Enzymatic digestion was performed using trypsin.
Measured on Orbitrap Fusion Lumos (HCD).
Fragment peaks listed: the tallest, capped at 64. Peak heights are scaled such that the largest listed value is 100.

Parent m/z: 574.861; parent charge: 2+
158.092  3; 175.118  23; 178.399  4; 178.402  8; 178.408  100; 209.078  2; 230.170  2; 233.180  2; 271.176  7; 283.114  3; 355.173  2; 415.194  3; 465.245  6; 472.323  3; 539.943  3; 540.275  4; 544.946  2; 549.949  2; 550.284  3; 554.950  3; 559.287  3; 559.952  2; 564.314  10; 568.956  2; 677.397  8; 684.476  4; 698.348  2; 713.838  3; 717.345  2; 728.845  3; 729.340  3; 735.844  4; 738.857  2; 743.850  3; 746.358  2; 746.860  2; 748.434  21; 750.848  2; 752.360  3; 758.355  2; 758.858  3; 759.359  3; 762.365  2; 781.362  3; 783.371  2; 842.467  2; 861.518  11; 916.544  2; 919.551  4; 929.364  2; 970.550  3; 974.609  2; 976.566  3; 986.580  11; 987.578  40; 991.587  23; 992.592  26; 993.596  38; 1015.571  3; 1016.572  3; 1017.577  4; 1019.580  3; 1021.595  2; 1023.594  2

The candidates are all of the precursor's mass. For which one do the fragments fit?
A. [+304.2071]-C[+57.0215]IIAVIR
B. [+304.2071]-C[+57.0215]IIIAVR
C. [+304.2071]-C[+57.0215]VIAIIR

C ([+304.2071]-C[+57.0215]VIAIIR).

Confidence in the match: confident
Peak labels: y1-NH3 158.092; y1 175.118; y2-NH3 271.176; b1 465.245; y4 472.323; b2 564.314; b3 677.397; y6 684.476; b4 748.434; b5 861.518; b6 974.609